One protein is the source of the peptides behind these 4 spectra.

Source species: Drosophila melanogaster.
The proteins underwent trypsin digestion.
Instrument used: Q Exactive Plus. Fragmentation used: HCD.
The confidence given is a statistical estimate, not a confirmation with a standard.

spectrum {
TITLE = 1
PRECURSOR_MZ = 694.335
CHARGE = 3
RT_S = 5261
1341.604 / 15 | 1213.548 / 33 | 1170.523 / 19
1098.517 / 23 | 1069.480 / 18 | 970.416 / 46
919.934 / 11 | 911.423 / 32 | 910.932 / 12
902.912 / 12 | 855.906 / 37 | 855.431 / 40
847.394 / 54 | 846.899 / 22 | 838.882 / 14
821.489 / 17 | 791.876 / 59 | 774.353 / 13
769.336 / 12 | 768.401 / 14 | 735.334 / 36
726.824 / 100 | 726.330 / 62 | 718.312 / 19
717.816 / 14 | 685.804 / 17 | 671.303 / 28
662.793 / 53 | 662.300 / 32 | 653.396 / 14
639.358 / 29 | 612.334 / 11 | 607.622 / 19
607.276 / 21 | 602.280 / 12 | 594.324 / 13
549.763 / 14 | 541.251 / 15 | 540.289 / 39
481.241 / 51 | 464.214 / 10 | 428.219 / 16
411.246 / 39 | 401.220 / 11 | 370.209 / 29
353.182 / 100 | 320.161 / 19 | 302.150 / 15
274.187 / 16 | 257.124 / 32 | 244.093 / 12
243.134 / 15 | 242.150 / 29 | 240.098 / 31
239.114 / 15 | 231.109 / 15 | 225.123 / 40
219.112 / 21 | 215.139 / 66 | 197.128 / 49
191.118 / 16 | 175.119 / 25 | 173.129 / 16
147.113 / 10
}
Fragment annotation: b3-H2O = 353.18; y12-NH3++ = 726.82; a2 = 215.14; y12-H2O++ = 726.33; y13++ = 791.88; y14-NH3++ = 847.39; y11-NH3++ = 662.79; b4-H2O = 481.24; y7 = 855.43; b2-H2O = 225.12; y4 = 540.29; y3 = 411.25; y14++ = 855.91; y12++ = 735.33; y10 = 1213.55; y11-H2O++ = 662.30; y15-NH3++ = 911.42; int QQ = 257.12; int LQ = 242.15; int LQQ = 370.21; y5 = 639.36; y11++ = 671.30; y1 = 175.12; y9 = 1098.52; y14-H2O++ = 846.90; y10++ = 607.28; y7++ = 428.22; y2 = 274.19; y9-NH3++ = 541.25; b2 = 243.13; y11 = 1341.60; y6 = 768.40; y9++ = 549.76; b5-H2O = 594.32; int QD = 244.09; y15-H2O++ = 910.93; b5 = 612.33; y15++ = 919.93
Peptide: ELQQLQQDQDSEVEHVR - 99%

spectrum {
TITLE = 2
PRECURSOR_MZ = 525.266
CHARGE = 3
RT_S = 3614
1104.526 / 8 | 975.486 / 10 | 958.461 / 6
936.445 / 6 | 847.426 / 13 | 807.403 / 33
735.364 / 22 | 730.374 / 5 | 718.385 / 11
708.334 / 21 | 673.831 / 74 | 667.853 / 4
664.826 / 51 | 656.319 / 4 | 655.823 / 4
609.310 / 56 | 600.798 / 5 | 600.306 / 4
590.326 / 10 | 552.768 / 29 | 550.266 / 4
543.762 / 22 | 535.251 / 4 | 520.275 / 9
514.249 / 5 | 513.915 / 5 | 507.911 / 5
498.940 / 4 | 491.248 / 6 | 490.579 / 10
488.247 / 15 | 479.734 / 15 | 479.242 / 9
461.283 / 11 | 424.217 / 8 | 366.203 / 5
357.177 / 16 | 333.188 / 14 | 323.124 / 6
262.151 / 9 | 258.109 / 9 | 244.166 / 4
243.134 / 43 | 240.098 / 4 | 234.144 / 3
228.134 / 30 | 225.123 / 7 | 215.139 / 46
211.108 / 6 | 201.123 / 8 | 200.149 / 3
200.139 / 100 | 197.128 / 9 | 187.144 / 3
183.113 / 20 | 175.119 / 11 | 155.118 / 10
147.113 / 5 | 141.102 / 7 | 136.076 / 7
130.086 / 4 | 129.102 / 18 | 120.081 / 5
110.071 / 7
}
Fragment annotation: a2 = 200.14; y11++ = 673.83; y10++ = 609.31; y11-H2O++ = 664.83; int LE-CO = 215.14; int LE = 243.13; b2 = 228.13; y9++ = 552.77; y9-H2O++ = 543.76; b3 = 357.18; y8++ = 488.25; y8-NH3++ = 479.73; y3 = 333.19; y7 = 847.43; y4 = 461.28; y6 = 718.39; y1 = 175.12; y8 = 975.49; y5 = 590.33; y2 = 262.15; y8-H2O++ = 479.24; int EQ = 258.11; y9 = 1104.53; y7++ = 424.22; int LE-H2O = 225.12; b2-NH3 = 211.11; y8-NH3 = 958.46; y12++ = 730.37; y10-NH3++ = 600.80; int EQ-H2O = 240.10; y10-H2O++ = 600.31
Peptide: NLELEQEQEKASR - 99%

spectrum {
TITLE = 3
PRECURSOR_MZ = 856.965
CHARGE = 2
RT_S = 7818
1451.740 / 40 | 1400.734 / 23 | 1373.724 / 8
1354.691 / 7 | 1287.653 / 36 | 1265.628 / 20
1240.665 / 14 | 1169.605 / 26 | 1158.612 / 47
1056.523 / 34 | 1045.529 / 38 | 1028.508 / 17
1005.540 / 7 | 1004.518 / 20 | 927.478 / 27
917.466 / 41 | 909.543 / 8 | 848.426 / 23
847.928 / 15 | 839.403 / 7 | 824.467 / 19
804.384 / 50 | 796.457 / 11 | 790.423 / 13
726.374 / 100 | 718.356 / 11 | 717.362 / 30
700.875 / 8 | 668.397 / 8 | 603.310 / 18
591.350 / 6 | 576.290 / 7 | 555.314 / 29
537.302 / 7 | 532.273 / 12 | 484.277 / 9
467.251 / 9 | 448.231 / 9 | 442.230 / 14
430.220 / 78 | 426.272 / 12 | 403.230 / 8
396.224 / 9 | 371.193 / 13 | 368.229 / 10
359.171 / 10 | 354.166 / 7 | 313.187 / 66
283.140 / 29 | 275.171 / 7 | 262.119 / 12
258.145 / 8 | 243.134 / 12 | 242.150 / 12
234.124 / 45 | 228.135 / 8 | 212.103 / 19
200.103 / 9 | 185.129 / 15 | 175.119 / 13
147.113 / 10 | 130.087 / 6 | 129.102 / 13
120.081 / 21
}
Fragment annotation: b3 = 313.19; y7 = 804.38; y10 = 1158.61; y8 = 917.47; y9 = 1045.53; y11 = 1287.65; b5 = 555.31; y12 = 1400.73; y5 = 603.31; y9-NH3 = 1028.51; b2 = 185.13; int AQLE = 442.23; int QLE = 371.19; y1-H2O = 129.10; int QL = 242.15; y4 = 532.27; int LE = 243.13; b4 = 426.27; b7 = 796.46; y1 = 147.11; int AQ = 200.10; int QLEL = 484.28; b6 = 668.40; y12++ = 700.88; y3 = 403.23; b8 = 909.54; y2-NH3 = 258.15; b5-H2O = 537.30; y2 = 275.17; y1-NH3 = 130.09
Peptide: IAQLELQLSNAEQQK - 99%

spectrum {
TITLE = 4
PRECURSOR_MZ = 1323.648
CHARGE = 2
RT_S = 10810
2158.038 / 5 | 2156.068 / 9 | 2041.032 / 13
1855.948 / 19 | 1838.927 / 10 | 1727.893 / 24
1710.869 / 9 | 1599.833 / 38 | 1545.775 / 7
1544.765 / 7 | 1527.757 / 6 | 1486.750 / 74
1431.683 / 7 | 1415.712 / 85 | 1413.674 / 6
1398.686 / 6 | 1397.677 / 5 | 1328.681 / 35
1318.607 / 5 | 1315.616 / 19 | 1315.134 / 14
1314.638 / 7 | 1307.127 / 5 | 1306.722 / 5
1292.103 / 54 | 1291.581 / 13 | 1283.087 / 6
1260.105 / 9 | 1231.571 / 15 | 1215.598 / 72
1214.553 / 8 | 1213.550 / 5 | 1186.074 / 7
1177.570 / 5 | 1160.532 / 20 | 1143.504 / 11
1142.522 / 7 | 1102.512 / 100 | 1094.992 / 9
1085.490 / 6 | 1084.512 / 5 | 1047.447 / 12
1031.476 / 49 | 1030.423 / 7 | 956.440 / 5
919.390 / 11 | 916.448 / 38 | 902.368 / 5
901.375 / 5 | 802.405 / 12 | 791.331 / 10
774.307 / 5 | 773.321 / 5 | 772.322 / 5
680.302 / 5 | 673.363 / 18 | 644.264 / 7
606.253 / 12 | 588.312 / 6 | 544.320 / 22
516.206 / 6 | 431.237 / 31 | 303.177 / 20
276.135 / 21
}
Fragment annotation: y9 = 1102.51; y12 = 1415.71; y13 = 1486.75; y10 = 1215.60; y8 = 1031.48; y14 = 1599.83; y7 = 916.45; y11 = 1328.68; y3 = 431.24; y15 = 1727.89; y4 = 544.32; b2 = 276.14; y2 = 303.18; b10 = 1160.53; y16 = 1855.95; y5 = 673.36; b11 = 1231.57; precursor-NH3++ = 1315.13; y18 = 2041.03; y6 = 802.41; b9 = 1047.45; b5 = 606.25; b8 = 919.39; b10-NH3 = 1143.50; b7 = 791.33; y16-NH3 = 1838.93; y19 = 2156.07; y15-NH3 = 1710.87; b11-NH3 = 1214.55; b14 13C = 1545.78; precursor-H2O++ = 1314.64; b10-H2O = 1142.52; y21++ = 1186.07; b14 = 1544.77; b9-NH3 = 1030.42; b13 = 1431.68; y9-NH3 = 1085.49; b13-H2O = 1413.67; y12-NH3 = 1398.69; b14-NH3 = 1527.76; b8-NH3 = 902.37; b7-NH3 = 774.31; b7-H2O = 773.32; b8-H2O = 901.38; y21-NH3++ = 1177.57; b12 = 1318.61; b11-H2O = 1213.55
Peptide: FQSQDGQQQLASLLADNEELQQR - 98%

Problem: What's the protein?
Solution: Protein lava lamp (lva, Q8MSS1).